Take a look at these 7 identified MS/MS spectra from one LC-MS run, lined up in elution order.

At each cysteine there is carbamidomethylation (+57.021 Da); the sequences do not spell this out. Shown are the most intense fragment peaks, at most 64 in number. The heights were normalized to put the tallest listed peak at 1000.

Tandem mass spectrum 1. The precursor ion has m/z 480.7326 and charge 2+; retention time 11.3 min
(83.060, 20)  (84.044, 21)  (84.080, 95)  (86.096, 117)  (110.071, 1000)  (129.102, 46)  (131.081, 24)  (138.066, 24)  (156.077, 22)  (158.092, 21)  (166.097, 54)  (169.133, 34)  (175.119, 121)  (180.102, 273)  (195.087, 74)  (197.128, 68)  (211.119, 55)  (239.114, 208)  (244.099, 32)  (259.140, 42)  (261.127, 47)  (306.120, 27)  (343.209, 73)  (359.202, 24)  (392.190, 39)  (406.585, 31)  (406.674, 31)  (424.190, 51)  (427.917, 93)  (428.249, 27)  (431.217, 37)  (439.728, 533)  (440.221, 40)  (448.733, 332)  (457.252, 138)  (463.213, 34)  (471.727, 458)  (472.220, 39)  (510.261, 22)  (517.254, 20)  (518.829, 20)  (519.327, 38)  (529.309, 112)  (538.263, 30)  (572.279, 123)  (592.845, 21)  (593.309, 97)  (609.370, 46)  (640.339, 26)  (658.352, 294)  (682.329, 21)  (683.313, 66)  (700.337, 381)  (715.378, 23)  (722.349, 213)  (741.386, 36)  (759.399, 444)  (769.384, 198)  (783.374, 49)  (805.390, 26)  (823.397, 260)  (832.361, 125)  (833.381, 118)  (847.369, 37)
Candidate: HTEGIM[+15.9949]TR, probability 90%
Protein: Serine aminopeptidase S33 domain-containing protein (TGME49_286580, S8F5C0)
Peak assignments: imm(H) = 110.071, p-H2O²⁺ = 471.727, y7-CH4SO = 759.399, p-CH4SO²⁺ = 448.733, y6-CH4SO = 658.352, y7 = 823.397, y6 = 722.349, b2 = 239.114, y1 = 175.119, imm(L/I) = 86.096, y5-CH4SO = 529.309, y5 = 593.309, a2 = 211.119, y2-NH3 = 259.140, p-NH3²⁺ = 472.220, b5 = 538.263, y7-H2O = 805.390, y3-CH4SO = 359.202, imm(E-H2O) = 84.044, y1-NH3 = 158.092
Likely also present: LM[+15.9949]QDNPAR [z=2] - b2 = 261.127, y3 = 343.209, y4 = 457.252, y5 = 572.279, y6 = 700.337, y7 = 847.369

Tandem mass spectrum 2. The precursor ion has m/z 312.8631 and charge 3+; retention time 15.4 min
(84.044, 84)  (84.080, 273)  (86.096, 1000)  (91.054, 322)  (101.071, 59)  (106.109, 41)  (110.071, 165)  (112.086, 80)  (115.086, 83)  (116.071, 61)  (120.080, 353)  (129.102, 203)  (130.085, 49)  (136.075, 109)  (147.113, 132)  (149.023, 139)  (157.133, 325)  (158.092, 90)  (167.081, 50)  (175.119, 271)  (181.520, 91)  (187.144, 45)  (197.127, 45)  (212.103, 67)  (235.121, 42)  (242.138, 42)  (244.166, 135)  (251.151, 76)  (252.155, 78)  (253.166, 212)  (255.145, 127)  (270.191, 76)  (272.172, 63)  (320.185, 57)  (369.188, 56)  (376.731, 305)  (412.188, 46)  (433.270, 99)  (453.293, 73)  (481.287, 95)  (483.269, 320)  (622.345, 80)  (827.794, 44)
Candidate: AILRPNPR, probability 99%
Protein: C3H1-type domain-containing protein (TGME49_308870, A0A125YG75)
Peak assignments: imm(L/I) = 86.096, a2 = 157.133, y4 = 483.269, y6²⁺ = 376.731, y1 = 175.119, y2-NH3 = 255.145, y7²⁺ = 433.270, LRPN internal = 481.287, y1-NH3 = 158.092, y5-NH3 = 622.345, imm(R-NH3) = 112.086, LR internal = 270.191, PN internal = 212.103, y2 = 272.172, y5²⁺ = 320.185, y3-NH3 = 369.188, y4²⁺ = 242.138

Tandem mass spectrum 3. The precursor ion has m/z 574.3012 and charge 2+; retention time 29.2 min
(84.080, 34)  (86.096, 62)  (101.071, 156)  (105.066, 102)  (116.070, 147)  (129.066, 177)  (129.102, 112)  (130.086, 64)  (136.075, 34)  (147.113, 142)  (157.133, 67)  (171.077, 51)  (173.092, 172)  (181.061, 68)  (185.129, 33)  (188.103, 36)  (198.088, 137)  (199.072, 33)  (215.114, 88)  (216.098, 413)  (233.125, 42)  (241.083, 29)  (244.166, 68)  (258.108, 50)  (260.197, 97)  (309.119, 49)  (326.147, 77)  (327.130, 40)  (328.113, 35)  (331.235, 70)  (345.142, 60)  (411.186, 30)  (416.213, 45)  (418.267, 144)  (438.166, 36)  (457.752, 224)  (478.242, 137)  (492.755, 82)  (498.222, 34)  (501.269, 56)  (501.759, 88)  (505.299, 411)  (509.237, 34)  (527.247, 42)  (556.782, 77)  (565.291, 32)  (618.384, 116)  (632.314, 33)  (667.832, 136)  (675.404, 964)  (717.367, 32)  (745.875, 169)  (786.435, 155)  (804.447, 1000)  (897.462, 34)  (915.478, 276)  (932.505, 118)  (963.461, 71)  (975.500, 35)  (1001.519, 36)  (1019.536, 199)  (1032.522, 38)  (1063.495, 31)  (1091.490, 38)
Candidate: GASQEGLSSALK, probability 99%
Protein: PSP protein (TGME49_314740, S8G2M6)
Peak assignments: y8 = 804.447, y7 = 675.404, b3 = 216.098, y5 = 505.299, y9-NH3 = 915.478, y9-H2O²⁺ = 457.752, y10 = 1019.536, b2 = 129.066, a2 = 101.071, y8-H2O = 786.435, y4 = 418.267, y1 = 147.113, b3-H2O = 198.088, y9 = 932.505, y6 = 618.384, y1-H2O = 129.102, y2 = 260.197, y10-NH3²⁺ = 501.759, b4-H2O = 326.147, y3 = 331.235, AL-CO internal = 157.133, y1-NH3 = 130.086, imm(L/I) = 86.096, SQE internal = 345.142, y10-H2O²⁺ = 501.269, QE internal = 258.108, b4-NH3 = 327.130, a3 = 188.103, y10-H2O = 1001.519, imm(K-NH3) = 84.080, AL internal = 185.129, p-H2O²⁺ = 565.291

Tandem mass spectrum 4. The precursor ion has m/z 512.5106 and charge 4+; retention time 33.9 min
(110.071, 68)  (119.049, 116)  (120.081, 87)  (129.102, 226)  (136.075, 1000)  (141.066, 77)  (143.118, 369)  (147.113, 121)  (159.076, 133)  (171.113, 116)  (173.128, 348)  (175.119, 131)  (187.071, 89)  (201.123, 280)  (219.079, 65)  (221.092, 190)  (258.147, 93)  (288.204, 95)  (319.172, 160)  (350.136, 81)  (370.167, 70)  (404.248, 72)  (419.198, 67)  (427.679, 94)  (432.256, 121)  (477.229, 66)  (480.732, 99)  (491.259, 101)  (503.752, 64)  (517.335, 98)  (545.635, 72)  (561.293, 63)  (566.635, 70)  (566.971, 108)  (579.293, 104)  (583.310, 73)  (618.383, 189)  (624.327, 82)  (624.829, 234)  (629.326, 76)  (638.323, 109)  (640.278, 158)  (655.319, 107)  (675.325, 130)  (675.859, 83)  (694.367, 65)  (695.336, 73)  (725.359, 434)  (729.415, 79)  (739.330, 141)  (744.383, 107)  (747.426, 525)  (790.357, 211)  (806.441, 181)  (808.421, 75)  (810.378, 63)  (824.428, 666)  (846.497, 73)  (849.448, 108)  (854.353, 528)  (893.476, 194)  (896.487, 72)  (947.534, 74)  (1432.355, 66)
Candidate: YGEPIHAQGM[+15.9949]TVETLKEK, probability 99%
Protein: Acyltransferase domain-containing protein (TGME49_240860, A0A125YWP9)
Peak assignments: imm(Y) = 136.075, y6 = 747.426, y1-H2O = 129.102, b2 = 221.092, y5 = 618.383, y1 = 147.113, y15²⁺ = 849.448, y15³⁺ iso1 = 566.971, y13²⁺ = 744.383, y4 = 517.335, y2-H2O = 258.147, y12²⁺ = 675.859, b3 = 350.136, y6-H2O = 729.415, y8 = 947.534, y7 = 846.497, y3 = 404.248, y15³⁺ = 566.635, imm(H) = 110.071, b9²⁺ = 477.229
Likely also present: TVVSFAGTSR [z=2] - y1 = 175.119, b2 = 201.123, y5 = 491.259, y6 = 638.323, y7 = 725.359, y8 = 824.428

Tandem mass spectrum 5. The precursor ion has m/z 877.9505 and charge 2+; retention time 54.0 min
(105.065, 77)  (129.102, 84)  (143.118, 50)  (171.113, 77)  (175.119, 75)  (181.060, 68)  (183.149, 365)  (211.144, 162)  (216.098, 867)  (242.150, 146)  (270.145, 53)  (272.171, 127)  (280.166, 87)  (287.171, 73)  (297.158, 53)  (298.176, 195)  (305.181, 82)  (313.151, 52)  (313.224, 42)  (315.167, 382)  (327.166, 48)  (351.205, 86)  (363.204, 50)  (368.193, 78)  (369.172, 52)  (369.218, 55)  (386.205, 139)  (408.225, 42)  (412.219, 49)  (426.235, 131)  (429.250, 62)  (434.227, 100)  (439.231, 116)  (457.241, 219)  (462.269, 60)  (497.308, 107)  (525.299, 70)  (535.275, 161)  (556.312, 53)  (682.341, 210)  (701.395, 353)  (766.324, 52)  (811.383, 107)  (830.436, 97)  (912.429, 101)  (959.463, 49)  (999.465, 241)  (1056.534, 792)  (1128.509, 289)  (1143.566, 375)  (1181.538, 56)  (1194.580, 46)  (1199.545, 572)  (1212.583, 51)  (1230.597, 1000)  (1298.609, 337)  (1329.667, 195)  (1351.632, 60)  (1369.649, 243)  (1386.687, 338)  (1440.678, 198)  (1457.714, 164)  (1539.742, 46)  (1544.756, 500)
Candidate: PISAGVSSPEEPAASLSR, probability 99%
Protein: Sodium:neurotransmitter symporter family protein (TGME49_264870, S8GH43)
Peak assignments: y12 = 1230.597, y10 = 1056.534, y16 = 1544.756, y11 = 1143.566, a2 = 183.149, y7 = 701.395, y14 = 1386.687, y14-NH3 = 1369.649, b3 = 298.176, y13 = 1329.667, y15 = 1457.714, b2 = 211.144, b5 = 426.235, a6 = 497.308, y8 = 830.436, b3-H2O = 280.166, b4-H2O = 351.205, y1 = 175.119, b6 = 525.299, y4 = 462.269, y12-H2O = 1212.583, PAAS internal = 327.166, b5-H2O = 408.225
Likely also present: SQVAAVAESTEFTEASK [z=2] - b2 = 216.098, y3 = 305.181, b3 = 315.167, b4 = 386.205, y4 = 434.227, b5 = 457.241, y5 = 535.275, b6 = 556.312, y6 = 682.341, y7 = 811.383, y8 = 912.429, y9 = 999.465, y10 = 1128.509, y11 = 1199.545, y12 = 1298.609, y14 = 1440.678

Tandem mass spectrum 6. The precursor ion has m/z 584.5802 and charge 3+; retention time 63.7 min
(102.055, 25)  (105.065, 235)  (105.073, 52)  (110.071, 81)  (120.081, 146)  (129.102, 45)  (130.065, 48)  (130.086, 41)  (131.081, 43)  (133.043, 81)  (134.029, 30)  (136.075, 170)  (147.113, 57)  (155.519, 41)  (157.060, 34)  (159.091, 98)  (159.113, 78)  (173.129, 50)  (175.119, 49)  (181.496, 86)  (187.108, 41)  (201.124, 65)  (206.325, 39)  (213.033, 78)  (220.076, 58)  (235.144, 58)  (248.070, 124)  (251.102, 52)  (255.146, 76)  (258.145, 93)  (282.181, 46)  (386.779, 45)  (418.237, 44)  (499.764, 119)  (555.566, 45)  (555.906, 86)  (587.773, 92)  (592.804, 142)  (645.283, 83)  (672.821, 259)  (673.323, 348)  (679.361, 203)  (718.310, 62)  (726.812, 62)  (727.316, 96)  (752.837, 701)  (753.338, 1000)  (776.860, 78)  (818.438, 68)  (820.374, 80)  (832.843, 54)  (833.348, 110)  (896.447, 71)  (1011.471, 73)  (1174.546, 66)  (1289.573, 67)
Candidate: SCCCWYRPYFPR, probability 99%
Protein: Rhoptry protein ROP14 (ROP14, A0A125YXB1)
Peak assignments: y10²⁺ iso1 = 753.338, y10²⁺ = 752.837, y9²⁺ iso1 = 673.323, y9²⁺ = 672.821, y5 = 679.361, imm(Y) = 136.075, imm(F) = 120.081, y8²⁺ = 592.804, b2 = 248.070, y7²⁺ = 499.764, imm(W) = 159.091, imm(C(cam)) = 133.043, y2-NH3 = 255.146, y6-NH3 = 818.438, a2 = 220.076, y11²⁺ = 832.843, y1 = 175.119, y11³⁺ = 555.566, y6²⁺ = 418.237

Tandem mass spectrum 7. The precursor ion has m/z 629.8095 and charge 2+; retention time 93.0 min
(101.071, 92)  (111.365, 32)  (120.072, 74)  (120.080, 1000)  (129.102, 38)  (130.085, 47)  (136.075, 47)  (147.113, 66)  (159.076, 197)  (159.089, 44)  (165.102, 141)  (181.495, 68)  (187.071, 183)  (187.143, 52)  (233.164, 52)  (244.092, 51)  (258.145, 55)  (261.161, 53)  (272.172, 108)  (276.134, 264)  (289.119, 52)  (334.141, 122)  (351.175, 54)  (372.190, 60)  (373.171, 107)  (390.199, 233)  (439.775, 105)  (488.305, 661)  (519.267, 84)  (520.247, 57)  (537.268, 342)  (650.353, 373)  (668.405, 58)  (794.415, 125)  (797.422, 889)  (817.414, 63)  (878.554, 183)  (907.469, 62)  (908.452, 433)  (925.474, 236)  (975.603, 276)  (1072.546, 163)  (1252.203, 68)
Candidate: DAFQFLFNEK, probability 99%
Protein: Uncharacterized protein (TGME49_267650, S8EYV4)
Peak assignments: imm(F) = 120.080, y6 = 797.422, y7-NH3 = 908.452, y5 = 650.353, y4 = 537.268, FQ internal = 276.134, y7 = 925.474, y3 = 390.199, a2 = 159.076, b2 = 187.071, y8 = 1072.546, b3 = 334.141, y3-NH3 = 373.171, imm(Q) = 101.071, y1 = 147.113, y7-H2O = 907.469, y3-H2O = 372.190, y2-H2O = 258.145, FL internal = 261.161, FL-CO internal = 233.164, NE internal = 244.092, y1-NH3 = 130.085, y1-H2O = 129.102

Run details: The sample under study is from Toxoplasma gondii ME49. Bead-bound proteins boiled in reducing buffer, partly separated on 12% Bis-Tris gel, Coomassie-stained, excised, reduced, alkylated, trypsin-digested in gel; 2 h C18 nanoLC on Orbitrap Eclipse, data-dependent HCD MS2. Sample details: strain: ME49; extract: in-gel tryptic digest. Proteins were cut into peptides with trypsin. Data acquired on Orbitrap Eclipse.